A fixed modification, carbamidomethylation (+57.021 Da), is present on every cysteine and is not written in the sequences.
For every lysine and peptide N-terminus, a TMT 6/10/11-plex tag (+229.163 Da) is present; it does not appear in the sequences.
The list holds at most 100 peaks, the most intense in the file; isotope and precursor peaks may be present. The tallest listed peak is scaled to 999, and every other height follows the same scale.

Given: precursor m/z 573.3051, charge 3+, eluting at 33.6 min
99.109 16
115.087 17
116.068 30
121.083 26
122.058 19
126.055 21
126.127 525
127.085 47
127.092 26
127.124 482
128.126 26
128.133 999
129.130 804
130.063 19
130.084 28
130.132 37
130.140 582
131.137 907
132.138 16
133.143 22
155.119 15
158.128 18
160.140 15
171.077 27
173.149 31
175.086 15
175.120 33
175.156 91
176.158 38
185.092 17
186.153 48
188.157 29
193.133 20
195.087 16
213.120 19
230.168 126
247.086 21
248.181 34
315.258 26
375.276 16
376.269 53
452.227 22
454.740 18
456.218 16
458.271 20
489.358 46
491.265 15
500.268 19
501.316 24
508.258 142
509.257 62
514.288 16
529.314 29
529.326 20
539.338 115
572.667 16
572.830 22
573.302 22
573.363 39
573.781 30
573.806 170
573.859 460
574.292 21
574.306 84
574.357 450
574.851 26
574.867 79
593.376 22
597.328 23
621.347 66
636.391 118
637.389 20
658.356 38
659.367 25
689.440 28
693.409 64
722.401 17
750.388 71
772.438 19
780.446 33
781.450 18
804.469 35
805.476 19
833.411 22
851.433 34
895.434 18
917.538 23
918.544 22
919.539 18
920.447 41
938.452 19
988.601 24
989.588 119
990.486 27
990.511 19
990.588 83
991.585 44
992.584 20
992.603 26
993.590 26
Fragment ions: 376.269 [y1 +K]; 539.338 [y2 +Y]; 636.391 [y3 +P]; 693.409 [y4 +G]; 780.446 [y5 +S]; 508.258 [b2 +YD]; 621.347 [b3 +L]; 750.388 [b4 +E]; 851.433 [b5 +T]; 938.452 [b6 +S]; 833.411 [b5-H2O]; 920.447 [b6-H2O]; 573.302 [p^3]; 230.168 [cleaved tag]; 126.127 [reporter ion]; 127.124 [reporter ion]; 128.126 [reporter ion]; 128.133 [reporter ion]; 129.130 [reporter ion]; 130.132 [reporter ion]; 130.140 [reporter ion]; 131.137 [reporter ion]; 132.138 [reporter ion iso1]; 509.257 [b2 iso1]; 637.389 [y3 iso1]; 781.450 [y5 iso1]
Ranked matches:
1. YDLETSSGPYK - 99%
Modifications: only the fixed ones; Elemental formula: C72[13C]8H122N14[15N]2O25; Precursor error: -2.4 ppm; Matched intensity: 63%; Precursor neutral mass: 1716.893 Da

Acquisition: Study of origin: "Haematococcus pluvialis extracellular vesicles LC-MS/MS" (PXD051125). Recorded for this sample: organism: Haematococcus pluvialis; material: extracellular vesicles from culture medium; treatment: high light (350 µmol/m2/s) and sodium acetate (45 mM) stress; extract: exosome protein extraction kit, tryptic peptides; method: TMT labelling, HPLC fractionation, LC-MS/MS. Protease: trypsin.